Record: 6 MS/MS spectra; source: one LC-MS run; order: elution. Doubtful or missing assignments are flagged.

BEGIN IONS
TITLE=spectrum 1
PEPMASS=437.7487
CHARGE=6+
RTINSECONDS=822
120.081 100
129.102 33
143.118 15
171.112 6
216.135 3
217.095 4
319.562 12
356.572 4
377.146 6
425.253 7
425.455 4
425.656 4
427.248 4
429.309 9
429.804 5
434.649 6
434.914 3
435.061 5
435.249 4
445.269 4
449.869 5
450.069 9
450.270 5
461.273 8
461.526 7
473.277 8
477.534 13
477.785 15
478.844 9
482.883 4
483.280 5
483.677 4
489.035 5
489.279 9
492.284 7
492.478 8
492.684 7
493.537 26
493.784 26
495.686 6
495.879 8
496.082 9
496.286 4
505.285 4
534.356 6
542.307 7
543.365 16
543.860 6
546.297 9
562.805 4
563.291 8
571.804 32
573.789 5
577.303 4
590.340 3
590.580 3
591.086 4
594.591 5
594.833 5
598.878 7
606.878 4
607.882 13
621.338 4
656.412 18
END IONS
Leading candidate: FNDM(+15.99)KVRKSSTPEEVKKRKKAV, 90%
Modified residues: oxidation on M4 | Backbone bonds with an ion: 6 of 21 | Precursor neutral mass: 2620.449 Da
Interpreted peaks: 429.309 -> y7^2+ | 478.844 -> y8^2+ | 319.562 -> y8^3+ | 543.365 -> y9^2+ | 607.882 -> y10^2+ | 656.412 -> y11^2+ | 377.146 -> b3 | 171.112 -> y2-18 | 534.356 -> y9-18^2+ | 598.878 -> y10-18^2+ | 434.914 -> parent-17^6+ | 120.081 -> immonium F

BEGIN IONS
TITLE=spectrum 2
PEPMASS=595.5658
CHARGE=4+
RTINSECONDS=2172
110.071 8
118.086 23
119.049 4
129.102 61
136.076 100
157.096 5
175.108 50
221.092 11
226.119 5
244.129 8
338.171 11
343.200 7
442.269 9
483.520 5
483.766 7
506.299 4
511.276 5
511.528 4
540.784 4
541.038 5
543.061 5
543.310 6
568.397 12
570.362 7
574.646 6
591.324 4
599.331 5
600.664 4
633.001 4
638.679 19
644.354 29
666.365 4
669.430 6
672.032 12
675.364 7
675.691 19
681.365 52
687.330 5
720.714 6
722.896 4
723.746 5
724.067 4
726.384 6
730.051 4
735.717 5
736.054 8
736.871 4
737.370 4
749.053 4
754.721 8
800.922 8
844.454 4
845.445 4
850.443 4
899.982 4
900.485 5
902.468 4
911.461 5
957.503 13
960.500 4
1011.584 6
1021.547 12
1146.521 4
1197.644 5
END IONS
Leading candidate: KDVVKVGAVDADKHHSLGGQYGV, 99%
Modified residues: none | Backbone bonds with an ion: 12 of 22 | Precursor neutral mass: 2378.234 Da
Interpreted peaks: 118.086 -> y1 | 175.108 -> y2 | 338.171 -> y3 | 244.129 -> b2 | 343.200 -> b3 | 442.269 -> b4 | 570.362 -> b5 | 669.430 -> b6 | 1011.584 -> b10 | 506.299 -> b10^2+ | 1197.644 -> b12 | 599.331 -> b12^2+ | 900.485 -> b17^2+ | 600.664 -> b17^3+ | 957.503 -> b19^2+ | 638.679 -> b19^3+ | 1021.547 -> b20^2+ | 681.365 -> b20^3+ | 735.717 -> b21^3+ | 754.721 -> b22^3+ | 157.096 -> y2-18 | 960.500 -> y19-18^2+ | 226.119 -> b2-18 | 722.896 -> b14-18^2+ | 221.092 -> int(YG) | 110.071 -> immonium H | 136.076 -> immonium Y | 736.054 -> b21^3+ 13C

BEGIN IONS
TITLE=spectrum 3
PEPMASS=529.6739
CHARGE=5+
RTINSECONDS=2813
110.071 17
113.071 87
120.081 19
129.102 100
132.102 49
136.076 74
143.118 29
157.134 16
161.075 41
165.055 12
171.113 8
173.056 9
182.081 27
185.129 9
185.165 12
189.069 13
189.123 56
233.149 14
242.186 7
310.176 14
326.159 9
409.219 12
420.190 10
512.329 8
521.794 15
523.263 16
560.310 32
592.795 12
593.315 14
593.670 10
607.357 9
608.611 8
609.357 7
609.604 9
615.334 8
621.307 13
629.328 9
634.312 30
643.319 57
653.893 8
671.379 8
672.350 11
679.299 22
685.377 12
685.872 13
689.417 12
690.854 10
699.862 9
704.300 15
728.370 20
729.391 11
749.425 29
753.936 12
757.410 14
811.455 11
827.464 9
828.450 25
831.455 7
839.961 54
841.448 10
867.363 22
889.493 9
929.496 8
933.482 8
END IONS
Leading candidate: GMGQKDSYVGDEAQSKRGILTLKY, 90%
Modified residues: none | Backbone bonds with an ion: 10 of 23 | Precursor neutral mass: 2643.333 Da
Interpreted peaks: 182.081 -> y1 | 310.176 -> y2 | 653.893 -> y11^2+ | 689.417 -> y12^2+ | 753.936 -> y13^2+ | 811.455 -> y14^2+ | 839.961 -> y15^2+ | 560.310 -> y15^3+ | 889.493 -> y16^2+ | 189.069 -> b2 | 704.300 -> b7 | 867.363 -> b8 | 831.455 -> y15-17^2+ | 161.075 -> a2 | 136.076 -> immonium Y

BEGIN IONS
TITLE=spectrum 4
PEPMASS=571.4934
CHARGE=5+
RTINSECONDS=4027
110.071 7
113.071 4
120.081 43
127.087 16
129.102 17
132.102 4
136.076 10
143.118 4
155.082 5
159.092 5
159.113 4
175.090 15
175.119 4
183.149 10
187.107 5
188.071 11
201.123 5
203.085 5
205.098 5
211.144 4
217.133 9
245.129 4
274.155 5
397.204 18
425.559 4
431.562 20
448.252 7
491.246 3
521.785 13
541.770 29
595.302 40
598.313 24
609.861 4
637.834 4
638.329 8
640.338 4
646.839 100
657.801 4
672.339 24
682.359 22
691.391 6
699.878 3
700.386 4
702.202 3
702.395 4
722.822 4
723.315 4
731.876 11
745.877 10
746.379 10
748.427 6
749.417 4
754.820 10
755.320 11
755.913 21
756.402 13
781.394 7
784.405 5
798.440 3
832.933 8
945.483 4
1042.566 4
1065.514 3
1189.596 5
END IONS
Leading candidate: PFPRLHFFM(+15.99)PGFAPLTSRGSQQYR, 99%
Modified residues: oxidation on M9 | Backbone bonds with an ion: 13 of 23 | Precursor neutral mass: 2852.431 Da
Interpreted peaks: 175.119 -> y1 | 491.246 -> y8^2+ | 541.770 -> y9^2+ | 598.313 -> y10^2+ | 646.839 -> y11^2+ | 431.562 -> y11^3+ | 682.359 -> y12^2+ | 784.405 -> y14^2+ | 832.933 -> y15^2+ | 245.129 -> b2 | 748.427 -> b6 | 448.252 -> b7^2+ | 1042.566 -> b8 | 521.785 -> b8^2+ | 1189.596 -> b9 | 595.302 -> b9^2+ | 397.204 -> b9^3+ | 672.339 -> b11^2+ | 745.877 -> b12^2+ | 781.394 -> b13^2+ | 1065.514 -> y9-17 | 637.834 -> y11-18^2+ | 638.329 -> y11-17^2+ | 217.133 -> a2 | 127.087 -> int(PG-28) | 155.082 -> int(PG) | 183.149 -> int(PL-28) | 205.098 -> int(GF) | 211.144 -> int(PL) | 798.440 -> int(PRLHFF) | 110.071 -> immonium H | 120.081 -> immonium F | 136.076 -> immonium Y | 746.379 -> b12^2+ 13C

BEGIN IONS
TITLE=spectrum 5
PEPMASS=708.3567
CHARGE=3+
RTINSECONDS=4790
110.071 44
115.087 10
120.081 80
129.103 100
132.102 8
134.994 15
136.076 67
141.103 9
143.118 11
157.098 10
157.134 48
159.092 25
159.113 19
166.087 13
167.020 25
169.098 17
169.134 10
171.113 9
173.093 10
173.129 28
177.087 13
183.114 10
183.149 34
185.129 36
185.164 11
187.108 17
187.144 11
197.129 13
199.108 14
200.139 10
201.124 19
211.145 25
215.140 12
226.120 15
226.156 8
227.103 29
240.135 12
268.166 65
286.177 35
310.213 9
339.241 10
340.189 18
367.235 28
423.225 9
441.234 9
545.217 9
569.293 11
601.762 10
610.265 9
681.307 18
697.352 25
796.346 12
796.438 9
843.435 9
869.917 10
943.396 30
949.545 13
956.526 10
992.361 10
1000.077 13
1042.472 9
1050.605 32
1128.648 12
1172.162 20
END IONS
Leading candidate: ALTVPELTQQVFDAKNM(+15.99)MA, 50% / ALTVPELTQQVFDAKNMM(+15.99)A, 40%
Precursor neutral mass: 2122.048 Da
Interpreted peaks for the leading candidate: 610.265 -> y5 | 681.307 -> y6 | 796.346 -> y7 | 943.396 -> y8 | 1042.472 -> y9 | 869.917 -> y15^2+ | 185.129 -> b2 | 286.177 -> b3 | 268.166 -> b3-18 | 367.235 -> b4-18 | 157.134 -> a2 | 340.189 -> int(PEL) | 441.234 -> int(PELT) | 569.293 -> int(PELTQ) | 697.352 -> int(PELTQQ) | 120.081 -> immonium F

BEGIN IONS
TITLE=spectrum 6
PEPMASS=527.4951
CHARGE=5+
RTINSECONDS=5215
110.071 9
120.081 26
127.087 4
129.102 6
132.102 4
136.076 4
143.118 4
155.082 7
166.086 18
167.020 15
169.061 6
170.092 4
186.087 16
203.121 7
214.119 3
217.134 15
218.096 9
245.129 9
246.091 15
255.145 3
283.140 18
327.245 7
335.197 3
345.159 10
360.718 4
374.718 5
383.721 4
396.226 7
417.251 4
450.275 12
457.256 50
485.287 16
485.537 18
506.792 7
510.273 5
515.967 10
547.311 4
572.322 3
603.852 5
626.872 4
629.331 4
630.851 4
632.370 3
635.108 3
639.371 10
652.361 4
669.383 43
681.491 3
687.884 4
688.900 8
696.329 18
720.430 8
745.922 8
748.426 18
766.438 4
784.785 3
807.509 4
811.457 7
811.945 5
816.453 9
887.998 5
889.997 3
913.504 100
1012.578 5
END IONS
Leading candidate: PGQLNADLRKLAVNMVPFPRLHF, 99%
Modified residues: none | Backbone bonds with an ion: 16 of 22 | Precursor neutral mass: 2632.439 Da
Interpreted peaks: 166.086 -> y1 | 572.322 -> y4 | 669.383 -> y5 | 335.197 -> y5^2+ | 816.453 -> y6 | 913.504 -> y7 | 457.256 -> y7^2+ | 1012.578 -> y8 | 506.792 -> y8^2+ | 629.331 -> y10^2+ | 155.082 -> b2 | 283.140 -> b3 | 396.226 -> b4 | 510.273 -> b5 | 696.329 -> b7 | 547.311 -> b10^2+ | 603.852 -> b11^2+ | 639.371 -> b12^2+ | 688.900 -> b13^2+ | 745.922 -> b14^2+ | 811.457 -> b15^2+ | 652.361 -> y5-17 | 630.851 -> b12-17^2+ | 127.087 -> a2 | 255.145 -> a3 | 186.087 -> int(GQ) | 214.119 -> int(VN) | 217.134 -> int(PF-28) | 218.096 -> int(NM-28) | 245.129 -> int(PF) | 246.091 -> int(NM) | 345.159 -> int(VNM) | 748.426 -> int(PFPRLH) | 110.071 -> immonium H | 120.081 -> immonium F

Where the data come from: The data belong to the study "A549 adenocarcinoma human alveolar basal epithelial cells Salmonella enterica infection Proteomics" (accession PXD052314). The study's record names Escherichia coli and Homo sapiens. Conditions of this sample: strain: A549; material: cells. These peptides were analyzed without prior protease digestion. The instrument was Orbitrap Exploris 480, and the fragmentation method was HCD.